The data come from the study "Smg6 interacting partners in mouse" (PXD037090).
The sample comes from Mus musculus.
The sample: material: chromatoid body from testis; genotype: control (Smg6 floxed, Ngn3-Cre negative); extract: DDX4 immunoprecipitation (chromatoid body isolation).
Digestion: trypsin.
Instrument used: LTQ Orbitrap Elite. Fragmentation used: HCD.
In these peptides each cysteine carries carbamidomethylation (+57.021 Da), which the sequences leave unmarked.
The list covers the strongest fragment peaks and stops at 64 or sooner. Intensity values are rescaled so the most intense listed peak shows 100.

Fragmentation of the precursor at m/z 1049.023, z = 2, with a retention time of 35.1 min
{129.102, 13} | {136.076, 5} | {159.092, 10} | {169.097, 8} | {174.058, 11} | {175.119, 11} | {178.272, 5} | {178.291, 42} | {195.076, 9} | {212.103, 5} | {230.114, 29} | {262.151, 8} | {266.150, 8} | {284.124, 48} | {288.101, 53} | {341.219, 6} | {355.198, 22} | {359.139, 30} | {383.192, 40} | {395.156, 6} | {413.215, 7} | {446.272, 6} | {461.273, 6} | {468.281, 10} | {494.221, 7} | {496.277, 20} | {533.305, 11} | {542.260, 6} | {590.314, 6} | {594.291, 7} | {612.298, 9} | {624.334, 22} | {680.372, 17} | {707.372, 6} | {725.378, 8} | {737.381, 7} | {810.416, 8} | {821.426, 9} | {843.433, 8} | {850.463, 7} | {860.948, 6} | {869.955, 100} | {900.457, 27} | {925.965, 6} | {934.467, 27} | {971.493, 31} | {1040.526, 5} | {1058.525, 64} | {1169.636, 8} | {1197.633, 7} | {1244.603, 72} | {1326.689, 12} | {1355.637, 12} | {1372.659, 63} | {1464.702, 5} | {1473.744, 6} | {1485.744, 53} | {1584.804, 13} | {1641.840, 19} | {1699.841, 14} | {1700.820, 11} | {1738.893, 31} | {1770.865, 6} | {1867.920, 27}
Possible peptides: {"TQPADVLQWSAGYFSALSR": "confident"}
PTMs: none
Monoisotopic mass: 2096.0327 Da
Share of listed intensity explained: 59%
Backbone bonds with an ion: 16 of 18
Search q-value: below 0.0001
Observed mass: 2096.031 Da
Order not fixed by the main ion series: T1-Q2, A16-L17
Ions assigned: 1244.603 is y11, 1058.525 is y10, 1372.659 is y12, 1485.744 is y13, 284.124 is int(PAD), 383.192 is int(PADV), 971.493 is y9, 230.114 is b2, 900.457 is y8, 1867.920 is y17, 934.467 is y17(2+), 624.334 is int(PADVLQ), 496.277 is int(PADVL), 680.372 is y6, 1699.841 is y15, 1584.804 is y14, 1355.637 is y12-17, 175.119 is y1, 533.305 is y5, 159.092 is immonium W, 612.298 is b6, 262.151 is y2, 169.097 is int(PA), 725.378 is b7, 843.433 is y7, 594.291 is b6-18, 341.219 is int(VLQ), 707.372 is b7-18, 1770.865 is y16, 925.965 is y17-17(2+), 446.272 is y4, 136.076 is immonium Y, 212.103 is b2-18